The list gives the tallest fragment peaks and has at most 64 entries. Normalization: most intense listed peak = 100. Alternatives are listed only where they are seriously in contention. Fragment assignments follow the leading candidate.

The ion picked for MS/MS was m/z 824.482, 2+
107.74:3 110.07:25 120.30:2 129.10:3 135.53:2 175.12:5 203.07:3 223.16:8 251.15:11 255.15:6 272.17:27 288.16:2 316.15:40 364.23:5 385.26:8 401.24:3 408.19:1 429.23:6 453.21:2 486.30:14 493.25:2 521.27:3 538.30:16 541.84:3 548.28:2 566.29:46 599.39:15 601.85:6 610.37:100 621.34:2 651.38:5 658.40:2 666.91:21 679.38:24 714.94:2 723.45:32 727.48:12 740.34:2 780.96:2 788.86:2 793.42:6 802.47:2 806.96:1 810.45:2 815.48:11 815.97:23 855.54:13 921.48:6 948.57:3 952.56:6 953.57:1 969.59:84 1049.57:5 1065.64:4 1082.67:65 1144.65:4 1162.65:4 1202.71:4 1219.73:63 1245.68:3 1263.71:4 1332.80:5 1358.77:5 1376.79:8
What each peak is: 610.37 is y10^2, 969.59 is y8, 1082.67 is y9, 1219.73 is y10, 566.29 is b5, 316.15 is b3, 723.45 is y12^2, 272.17 is y2, 110.07 is immonium H, 679.38 is b6, 815.97 is p-NH3^2, 666.91 is y11^2, 538.30 is a5, 599.39 is y5, 486.30 is y4, 855.54 is y7, 727.48 is y6, 251.15 is int. IH, 815.48 is p-H2O^2, 385.26 is y3, 1376.79 is b12, 223.16 is int. IH-CO, 601.85 is y10-NH3^2, 793.42 is b7, 952.56 is y8-NH3, 429.23 is b4, 921.48 is b8, 255.15 is y2-NH3, 1049.57 is b9, 1332.80 is y11, 651.38 is a6, 364.23 is int. LIH, 175.12 is y1, 1358.77 is b12-H2O, 1263.71 is b11, 1065.64 is y9-NH3, 1144.65 is b10-H2O, 1202.71 is y10-NH3, 1162.65 is b10, 1245.68 is b11-H2O, 401.24 is a4, 203.07 is b2, 541.84 is y9^2, 288.16 is a3, 780.96 is y13^2, 714.94 is y12-NH3^2, 548.28 is b5-H2O, 493.25 is int. HINQ
Possible sequences: {"SDLIHINQKLTIPR": "very high"}
PTMs: none
Elemental formula: C73H126N22O21
Theoretical neutral mass: 1646.9468 Da
Protein match: Peptidoglycan-binding LysM (Amuc_0821, B2UQB9)
Protein positions: 149-162
Protein's organism: Akkermansia muciniphila
Measured neutral mass: 1646.949 Da
Stretches of unproven order: none

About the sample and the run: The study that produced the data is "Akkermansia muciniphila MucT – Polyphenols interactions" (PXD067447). The sample derives from Akkermansia muciniphila ATCC BAA-835. The sample: strain: MucT (ATCC BAA-835); material: cells; medium: basal medium; treatment: vehicle control; time: 21 h. Digest: trypsin. Mass spectrometer Orbitrap Exploris 480, fragmentation HCD.